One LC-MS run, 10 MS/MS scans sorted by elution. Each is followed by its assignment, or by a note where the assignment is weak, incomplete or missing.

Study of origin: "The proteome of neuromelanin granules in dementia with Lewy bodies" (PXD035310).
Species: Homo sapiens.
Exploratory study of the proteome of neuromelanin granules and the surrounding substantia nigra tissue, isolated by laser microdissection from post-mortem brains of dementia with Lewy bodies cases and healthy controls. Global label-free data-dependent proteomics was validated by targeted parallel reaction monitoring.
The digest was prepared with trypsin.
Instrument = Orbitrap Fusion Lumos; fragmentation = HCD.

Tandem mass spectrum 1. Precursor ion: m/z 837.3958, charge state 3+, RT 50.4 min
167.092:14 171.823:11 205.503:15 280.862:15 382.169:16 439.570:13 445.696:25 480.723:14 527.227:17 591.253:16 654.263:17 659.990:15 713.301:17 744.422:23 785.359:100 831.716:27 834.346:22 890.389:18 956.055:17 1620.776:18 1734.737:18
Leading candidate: (+57.02)-HIDC(+57.02)AHVYQNENEVGVAIQEK, less likely; H(+57.02)IDC(+57.02)AHVYQNENEVGVAIQEK, less likely
Neutral mass: 2509.166 Da
Assignments for the leading candidate: 744.42 = y7, 1620.78 = y14, 654.26 = b5, 890.39 = b7 +HV, 445.70 = b7^2, 527.23 = b8^2 +Y, 591.25 = b9^2 +Q, 834.35 = b13^2, 167.09 = a1, 831.72 = parent-NH3^3

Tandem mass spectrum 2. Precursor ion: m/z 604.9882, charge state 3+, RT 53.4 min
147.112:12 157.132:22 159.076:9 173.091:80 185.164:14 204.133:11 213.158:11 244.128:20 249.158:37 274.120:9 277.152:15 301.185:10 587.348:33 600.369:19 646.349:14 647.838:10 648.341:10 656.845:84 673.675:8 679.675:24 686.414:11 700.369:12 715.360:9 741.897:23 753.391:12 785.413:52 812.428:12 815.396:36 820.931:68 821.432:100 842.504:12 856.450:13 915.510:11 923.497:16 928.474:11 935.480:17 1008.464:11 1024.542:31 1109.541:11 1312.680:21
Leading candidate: no confident match
Neutral mass: 1811.943 Da

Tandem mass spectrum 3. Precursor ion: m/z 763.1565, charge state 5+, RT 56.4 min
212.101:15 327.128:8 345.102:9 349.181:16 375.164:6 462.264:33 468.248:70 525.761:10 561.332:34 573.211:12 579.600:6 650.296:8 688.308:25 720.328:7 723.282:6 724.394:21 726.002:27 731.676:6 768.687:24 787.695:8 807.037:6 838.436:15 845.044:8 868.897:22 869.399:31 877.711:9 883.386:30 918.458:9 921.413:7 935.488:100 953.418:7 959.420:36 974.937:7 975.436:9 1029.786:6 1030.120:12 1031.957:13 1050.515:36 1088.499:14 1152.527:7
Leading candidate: HGGYKPSDEHK(+58.01)TDLNPDNLQGGDDLDPNYVLSSR, less likely; HGGYK(+58.01)PSDEHKTDLNPDNLQGGDDLDPNYVLSSR, less likely
Neutral mass: 3810.746 Da
Assignments for the leading candidate: 349.18 = y3 +SSR, 462.26 = y4 +L, 561.33 = y5 +V, 724.39 = y6 +Y, 838.44 = y7 +N, 935.49 = y8 +P, 468.25 = y8^2, 1050.52 = y9 +D, 525.76 = y9^2, 975.44 = b17^2, 807.04 = b22^3, 921.41 = b25^3 +DDL, 1030.12 = b28^3 +DPN, 918.46 = y8-NH3, 212.10 = internal-NP, 327.13 = internal-NPD, 345.10 = internal-GGDD, 375.16 = internal-PNY

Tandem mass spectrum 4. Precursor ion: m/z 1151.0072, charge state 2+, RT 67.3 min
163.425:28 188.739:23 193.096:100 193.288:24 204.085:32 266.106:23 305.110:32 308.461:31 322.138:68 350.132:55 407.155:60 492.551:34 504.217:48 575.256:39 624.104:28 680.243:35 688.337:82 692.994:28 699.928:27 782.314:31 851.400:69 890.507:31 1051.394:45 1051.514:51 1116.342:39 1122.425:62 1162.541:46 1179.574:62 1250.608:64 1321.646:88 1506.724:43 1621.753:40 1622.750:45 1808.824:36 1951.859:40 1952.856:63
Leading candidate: (+57.02)-YEGSGEDGGAAAQSLYIANHAY, more likely than not; YE(+57.02)GSGEDGGAAAQSLYIANHAY, less likely
Neutral mass: 2300.000 Da
Assignments for the leading candidate: 504.22 = y4, 575.26 = y5 +A, 688.34 = y6 +I, 851.40 = y7 +Y, 1051.51 = y9 +SL, 1179.57 = y10 +Q, 1250.61 = y11 +A, 1321.65 = y12 +A, 1506.72 = y15 +GGA, 1621.75 = y16 +D, 1951.86 = y20, 350.13 = b2 +(+57.02)-YE, 407.16 = b3 +G, 680.24 = b6 +SGE, 1051.39 = b11, 1122.43 = b12 +A, 1162.54 = y10-NH3, 193.10 = a1, 322.14 = a2, 1622.75 = y16 iso1, 1952.86 = y20 iso1

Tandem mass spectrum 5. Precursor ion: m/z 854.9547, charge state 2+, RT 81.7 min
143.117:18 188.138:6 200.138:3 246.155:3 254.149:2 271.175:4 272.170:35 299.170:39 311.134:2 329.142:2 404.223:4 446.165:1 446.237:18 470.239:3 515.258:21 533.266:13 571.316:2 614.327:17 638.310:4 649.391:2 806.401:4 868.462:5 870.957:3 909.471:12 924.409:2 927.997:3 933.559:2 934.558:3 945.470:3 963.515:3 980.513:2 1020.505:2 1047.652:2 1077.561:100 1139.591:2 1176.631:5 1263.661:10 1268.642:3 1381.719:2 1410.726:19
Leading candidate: (+57.02)-IQFSVPAPPSQLDPR, more likely than not
Neutral mass: 1707.895 Da
Assignments: 272.17 = y2 +PR, 909.47 = y8, 980.51 = y9 +A, 1077.56 = y10 +P, 1176.63 = y11 +V, 1263.66 = y12 +S, 1410.73 = y13 +F, 299.17 = b2 +(+57.02)-IQ, 446.24 = b3 +F, 533.27 = b4 +S, 515.26 = b4-H2O, 614.33 = b5-H2O, 143.12 = a1, 271.18 = a2, 638.31 = internal-PPSQLD

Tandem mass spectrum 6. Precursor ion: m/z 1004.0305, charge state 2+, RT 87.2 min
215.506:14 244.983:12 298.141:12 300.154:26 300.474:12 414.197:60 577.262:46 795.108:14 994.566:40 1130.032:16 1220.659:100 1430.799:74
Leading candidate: (+57.02)-LENYPIPEPGPNEVLLR, about even
Neutral mass: 2006.046 Da
Assignments: 994.57 = y9, 1220.66 = y11 +PE, 1430.80 = y13 +PI, 300.15 = b2 +(+57.02)-LE, 414.20 = b3 +N, 577.26 = b4 +Y

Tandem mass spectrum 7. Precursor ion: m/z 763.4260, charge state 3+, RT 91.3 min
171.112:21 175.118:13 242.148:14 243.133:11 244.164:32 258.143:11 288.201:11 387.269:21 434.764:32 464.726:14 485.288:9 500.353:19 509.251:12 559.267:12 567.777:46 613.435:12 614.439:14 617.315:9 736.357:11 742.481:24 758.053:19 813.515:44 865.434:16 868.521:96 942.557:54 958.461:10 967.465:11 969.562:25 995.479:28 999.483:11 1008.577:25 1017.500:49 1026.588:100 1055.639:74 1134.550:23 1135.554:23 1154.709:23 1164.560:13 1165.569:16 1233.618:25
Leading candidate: VHELEQQNK(+27.99)VLEAELLVLR, highly likely
Chemical formula: C101H170N28O32 | Source protein: Neurofilament light polypeptide (NEFL, P07196) | Neutral mass: 2287.256 Da
Assignments: 175.12 = y1 +R, 288.20 = y2 +L, 387.27 = y3 +V, 500.35 = y4 +L, 613.44 = y5 +L, 742.48 = y6 +E, 813.52 = y7 +A, 942.56 = y8 +E, 1055.64 = y9 +L, 1154.71 = y10 +V, 736.36 = b6, 1134.55 = b9 +QNK(+27.99), 567.78 = b9^2, 1233.62 = b10 +V, 617.32 = b10^2, 559.27 = b9-NH3^2, 243.13 = internal-EL, 1135.55 = b9 iso1

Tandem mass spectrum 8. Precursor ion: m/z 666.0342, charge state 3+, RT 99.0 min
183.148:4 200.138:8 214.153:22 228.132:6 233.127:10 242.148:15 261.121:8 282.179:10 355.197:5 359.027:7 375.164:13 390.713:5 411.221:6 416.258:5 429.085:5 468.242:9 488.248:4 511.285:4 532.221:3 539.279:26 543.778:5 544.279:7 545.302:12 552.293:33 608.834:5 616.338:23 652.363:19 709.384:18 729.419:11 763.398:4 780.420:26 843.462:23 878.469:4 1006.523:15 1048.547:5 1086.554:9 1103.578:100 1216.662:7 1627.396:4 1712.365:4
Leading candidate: (+57.02)-IAPLAEGALPYNLAELQR, more likely than not; IAPLAE(+57.02)GALPYNLAELQR, less likely
Neutral mass: 1995.081 Da
Assignments for the leading candidate: 416.26 = y3 +LQR, 545.30 = y4 +E, 616.34 = y5 +A, 729.42 = y6 +L, 843.46 = y7 +N, 1006.52 = y8 +Y, 1103.58 = y9 +P, 552.29 = y9^2, 1216.66 = y10 +L, 608.83 = y10^2, 242.15 = b2 +(+57.02)-IA, 652.36 = b6, 709.38 = b7 +G, 780.42 = b8 +A, 1086.55 = y9-NH3, 543.78 = y9-NH3^2, 214.15 = a2, 200.14 = internal-NL-CO, 228.13 = internal-NL, 233.13 = internal-PY-CO, 261.12 = internal-PY, 282.18 = internal-APL, 375.16 = internal-PYN, 411.22 = internal-PLAE, 468.24 = internal-PLAEG, 488.25 = internal-LPYN, 539.28 = internal-PLAEGA, 544.28 = y9-NH3^2 iso1

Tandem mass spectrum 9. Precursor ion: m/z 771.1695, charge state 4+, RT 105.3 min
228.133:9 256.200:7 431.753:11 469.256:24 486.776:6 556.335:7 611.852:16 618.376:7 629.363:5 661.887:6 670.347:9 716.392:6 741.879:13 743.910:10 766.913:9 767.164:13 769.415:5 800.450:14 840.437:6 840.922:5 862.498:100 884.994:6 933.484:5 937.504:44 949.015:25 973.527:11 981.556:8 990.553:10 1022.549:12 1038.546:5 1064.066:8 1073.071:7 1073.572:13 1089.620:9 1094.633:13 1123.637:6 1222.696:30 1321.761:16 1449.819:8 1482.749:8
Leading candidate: unknown
Neutral mass: 3080.649 Da

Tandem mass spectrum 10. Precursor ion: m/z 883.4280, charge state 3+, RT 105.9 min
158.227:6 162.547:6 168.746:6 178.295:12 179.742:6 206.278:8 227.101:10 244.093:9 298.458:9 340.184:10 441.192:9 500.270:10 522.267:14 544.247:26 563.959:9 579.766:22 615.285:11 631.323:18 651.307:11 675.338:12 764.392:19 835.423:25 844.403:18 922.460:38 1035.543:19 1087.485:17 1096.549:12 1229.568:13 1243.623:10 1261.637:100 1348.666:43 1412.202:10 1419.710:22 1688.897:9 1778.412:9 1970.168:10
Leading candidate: (+57.02)-LSLESEGAGEGAAASPELSALEEAFR, less likely
Neutral mass: 2647.262 Da
Assignments: 522.27 = y4, 651.31 = y5 +E, 764.39 = y6 +L, 835.42 = y7 +A, 922.46 = y8 +S, 1035.54 = y9 +L, 1261.64 = y11 +PE, 631.32 = y11^2, 1348.67 = y12 +S, 1419.71 = y13 +A, 500.27 = b4, 844.40 = b8, 1087.49 = b11 +GEG, 1229.57 = b13 +AA, 1243.62 = y11-H2O, 227.10 = internal-PE, 244.09 = internal-GEG, 340.18 = internal-PEL